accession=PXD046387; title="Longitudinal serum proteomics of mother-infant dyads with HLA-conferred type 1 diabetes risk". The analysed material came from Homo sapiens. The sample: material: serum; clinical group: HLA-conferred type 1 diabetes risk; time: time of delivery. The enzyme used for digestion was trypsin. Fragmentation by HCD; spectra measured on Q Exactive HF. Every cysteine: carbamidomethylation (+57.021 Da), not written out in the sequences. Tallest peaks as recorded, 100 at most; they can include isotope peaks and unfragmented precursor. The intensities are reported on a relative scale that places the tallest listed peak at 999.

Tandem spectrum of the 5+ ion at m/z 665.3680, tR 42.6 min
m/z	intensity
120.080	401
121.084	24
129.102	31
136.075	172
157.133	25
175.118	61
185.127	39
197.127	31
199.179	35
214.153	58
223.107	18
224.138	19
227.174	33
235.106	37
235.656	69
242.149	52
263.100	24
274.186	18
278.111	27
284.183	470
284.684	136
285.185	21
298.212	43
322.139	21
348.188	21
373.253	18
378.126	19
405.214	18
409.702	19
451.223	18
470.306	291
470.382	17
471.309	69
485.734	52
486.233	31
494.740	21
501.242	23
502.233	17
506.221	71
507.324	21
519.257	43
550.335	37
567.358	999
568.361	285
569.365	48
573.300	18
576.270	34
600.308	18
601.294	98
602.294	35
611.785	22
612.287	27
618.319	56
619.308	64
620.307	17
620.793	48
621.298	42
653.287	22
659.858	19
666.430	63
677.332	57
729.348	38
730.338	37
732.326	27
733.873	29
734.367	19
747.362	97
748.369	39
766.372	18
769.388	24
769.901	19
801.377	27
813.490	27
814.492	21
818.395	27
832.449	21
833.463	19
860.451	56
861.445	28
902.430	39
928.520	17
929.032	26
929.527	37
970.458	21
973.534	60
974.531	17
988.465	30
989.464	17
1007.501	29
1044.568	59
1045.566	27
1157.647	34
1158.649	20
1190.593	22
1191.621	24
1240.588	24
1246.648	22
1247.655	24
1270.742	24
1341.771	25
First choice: QLYNVEATSYALLALLQLKDFDFVPPVVR (confidence 0.99)
Modifications: none; Theoretical neutral mass: 3321.8013 Da; Bonds covered: 16 of 28; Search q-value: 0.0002; Measured neutral mass: 3321.804 Da; Order taken from the database: Q1-L2, T8-A11, A14-L18, K19-F21, F23-V24
Matched peaks: 175.118 -> y1 | 274.186 -> y2 | 373.253 -> y3 | 470.306 -> y4 | 235.656 -> y4(2+) | 567.358 -> y5 | 284.183 -> y5(2+) | 813.490 -> y7 | 928.520 -> y8 | 659.858 -> y11(2+) | 929.032 -> y16(2+) | 973.534 -> y26(3+) | 242.149 -> b2 | 405.214 -> b3 | 519.257 -> b4 | 618.319 -> b5 | 747.362 -> b6 | 818.395 -> b7 | 1240.588 -> b11 | 550.335 -> y5-NH3 | 224.138 -> b2-H2O | 501.242 -> b4-H2O | 502.233 -> b4-NH3 | 600.308 -> b5-H2O | 601.294 -> b5-NH3 | 729.348 -> b6-H2O | 730.338 -> b6-NH3 | 801.377 -> b7-NH3 | 902.430 -> b8-NH3 | 988.465 -> b9-H2O | 1246.648 -> b22-H2O(2+) | 214.153 -> a2 | 157.133 -> int(AL-CO) | 185.127 -> int(AL) | 197.127 -> int(VP) | 199.179 -> int(LL-CO) | 227.174 -> int(LL) | 235.106 -> int(YA) | 263.100 -> int(DF) | 278.111 -> int(YN) | 298.212 -> int(ALL) | 322.139 -> int(SYA) | 348.188 -> int(YAL) | 378.126 -> int(DFD) | 506.221 -> int(YNVE) | 120.080 -> immonium F | 136.075 -> immonium Y | 121.084 -> immonium F 13C | 284.684 -> y5(2+) 13C | 285.185 -> y5(2+) 13C2 | 471.309 -> y4 13C | 568.361 -> y5 13C | 569.365 -> y5 13C2 | 602.294 -> b5-NH3 13C | 748.369 -> b6 13C | 814.492 -> y7 13C | 929.527 -> y16(2+) 13C | 989.464 -> b9-H2O 13C